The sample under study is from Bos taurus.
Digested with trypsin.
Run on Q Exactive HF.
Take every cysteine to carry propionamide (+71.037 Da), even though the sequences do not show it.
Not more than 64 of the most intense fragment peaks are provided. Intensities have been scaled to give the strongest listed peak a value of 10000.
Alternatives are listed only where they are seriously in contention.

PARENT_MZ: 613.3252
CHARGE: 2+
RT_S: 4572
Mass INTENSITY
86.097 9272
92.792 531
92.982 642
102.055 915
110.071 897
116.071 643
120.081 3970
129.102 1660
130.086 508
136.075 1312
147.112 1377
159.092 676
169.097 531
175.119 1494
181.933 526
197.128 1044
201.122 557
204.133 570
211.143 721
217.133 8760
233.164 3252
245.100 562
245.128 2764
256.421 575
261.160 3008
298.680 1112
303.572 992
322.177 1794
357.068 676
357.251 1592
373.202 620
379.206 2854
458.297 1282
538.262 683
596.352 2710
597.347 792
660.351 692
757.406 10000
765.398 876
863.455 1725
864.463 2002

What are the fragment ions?
y1 +K 147.112 | y3 +PL 357.251 | y4 +T 458.297 | y6 +SD 660.351 | y7 +P 757.406 | y7++ 379.206 | b3 +(pyro)-QIP 322.177 | y1-H2O 129.102 | y1-NH3 130.086 | a2 197.128 | IP internal 211.143 | PF-CO internal 217.133 | PF internal 245.128 | Imm-L/I 86.097 | Imm-F 120.081

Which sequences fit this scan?
(pyro)-QIPFPSDTPLK
How sure: confident
Competing matches: none

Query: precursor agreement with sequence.
Calculation gives m/z 613.3268, hence an error of -2.6 ppm.

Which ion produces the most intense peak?
The m/z 757.406 peak is y7, meaning the last 7 residues (PSDTPLK), charge 1+.

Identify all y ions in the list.
y1, y3, y4, y6 and y7.